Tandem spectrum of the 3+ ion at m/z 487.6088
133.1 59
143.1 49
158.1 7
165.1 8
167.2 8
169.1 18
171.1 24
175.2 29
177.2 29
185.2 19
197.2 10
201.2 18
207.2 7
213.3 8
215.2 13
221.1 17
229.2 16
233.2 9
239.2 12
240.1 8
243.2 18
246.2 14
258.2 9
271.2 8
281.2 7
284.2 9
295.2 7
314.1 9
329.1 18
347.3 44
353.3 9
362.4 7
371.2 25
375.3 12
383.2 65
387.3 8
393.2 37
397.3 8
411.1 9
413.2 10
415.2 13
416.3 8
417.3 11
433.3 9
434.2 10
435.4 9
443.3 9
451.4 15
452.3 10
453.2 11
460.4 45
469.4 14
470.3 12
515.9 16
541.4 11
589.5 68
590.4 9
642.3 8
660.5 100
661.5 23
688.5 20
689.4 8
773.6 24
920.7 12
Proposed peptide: AVLEQFLAELTAR (confidence 0.99)
Modifications: none
Molecular formula: C66H109N17O20
Matched intensity: 43%
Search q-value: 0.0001
Protein's organism: Deinococcus radiodurans
Measured neutral mass: 1459.805 Da
Stretches of unproven order: A1-E4
Marked peaks:
133.1 59 unknown
143.1 49 a2
158.1 7 y1-NH3
165.1 8 unknown
167.2 8 unknown
169.1 18 unknown
171.1 24 unknown
175.2 29 y1
177.2 29 unknown
185.2 19 unknown
197.2 10 unknown
201.2 18 unknown
207.2 7 b4++
213.3 8 unknown
215.2 13 unknown
221.1 17 unknown
229.2 16 y2-NH3
233.2 9 unknown
239.2 12 unknown
240.1 8 unknown
243.2 18 unknown
246.2 14 y2
258.2 9 unknown
271.2 8 unknown
281.2 7 unknown
284.2 9 unknown
295.2 7 y5++
314.1 9 unknown
329.1 18 unknown
347.3 44 y3
353.3 9 unknown
362.4 7 unknown
371.2 25 unknown
375.3 12 unknown
383.2 65 unknown
387.3 8 y7++
393.2 37 unknown
397.3 8 unknown
411.1 9 unknown
413.2 10 unknown
415.2 13 unknown
416.3 8 unknown
417.3 11 unknown
433.3 9 unknown
434.2 10 unknown
435.4 9 unknown
443.3 9 y4-NH3
451.4 15 unknown
452.3 10 unknown
453.2 11 unknown
460.4 45 y4
469.4 14 unknown
470.3 12 unknown
515.9 16 unknown
541.4 11 b5
589.5 68 y5
590.4 9 y5 isotope
642.3 8 unknown
660.5 100 y6
661.5 23 y6 isotope
688.5 20 b6
689.4 8 b6 isotope
773.6 24 y7
920.7 12 y8

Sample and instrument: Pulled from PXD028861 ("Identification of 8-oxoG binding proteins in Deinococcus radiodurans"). The sample comes from Deinococcus radiodurans R1 = ATCC 13939 = DSM 20539. Recorded for this sample: strain: R1 (ATCC 13939); material: whole-cell lysate; genotype: wild type; treatment: 8-oxoG-modified RNA bait; medium: TGY; time: harvested at OD600 0.8; extract: RNA affinity pull-down eluate. The protease here was trypsin. Method used for fragmentation: HCD. Fragments were measured at unit resolution, so match them within 0.5 m/z.